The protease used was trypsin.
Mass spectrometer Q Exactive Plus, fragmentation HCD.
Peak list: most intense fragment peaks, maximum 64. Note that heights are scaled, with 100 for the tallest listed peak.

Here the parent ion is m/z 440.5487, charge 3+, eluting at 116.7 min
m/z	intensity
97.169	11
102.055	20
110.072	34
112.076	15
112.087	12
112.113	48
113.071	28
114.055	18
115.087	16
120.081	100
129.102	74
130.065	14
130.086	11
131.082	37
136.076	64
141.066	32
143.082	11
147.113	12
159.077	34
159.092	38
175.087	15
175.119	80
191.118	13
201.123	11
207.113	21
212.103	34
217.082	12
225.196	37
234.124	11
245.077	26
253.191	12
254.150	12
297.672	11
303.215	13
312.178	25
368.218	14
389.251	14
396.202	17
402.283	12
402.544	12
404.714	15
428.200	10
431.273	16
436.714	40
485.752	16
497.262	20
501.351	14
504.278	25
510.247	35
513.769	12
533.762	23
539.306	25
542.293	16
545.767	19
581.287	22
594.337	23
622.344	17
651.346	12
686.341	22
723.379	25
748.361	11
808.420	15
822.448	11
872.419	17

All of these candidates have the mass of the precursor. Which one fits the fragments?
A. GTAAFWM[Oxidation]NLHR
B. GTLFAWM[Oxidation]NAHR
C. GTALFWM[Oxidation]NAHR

Answer: A

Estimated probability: 99%
Peak labels:
110.072,imm(H)
112.087,imm(R-NH3)
115.087,internal-AA-CO
120.081,imm(F)
131.082,a2+
141.066,b2-H2O+
143.082,internal-AA
159.077,b2+
159.092,imm(W)
175.119,y1+
212.103,b3-H2O+
312.178,y2+
404.714,y6-CH4SO++
428.200,y6-NH3++
436.714,y6++
510.247,y7++
513.769,y8-CH4SO++
539.306,y4+
545.767,y8++
581.287,y9++
622.344,y5-CH4SO+
686.341,y5+
808.420,y6-CH4SO+
872.419,y6+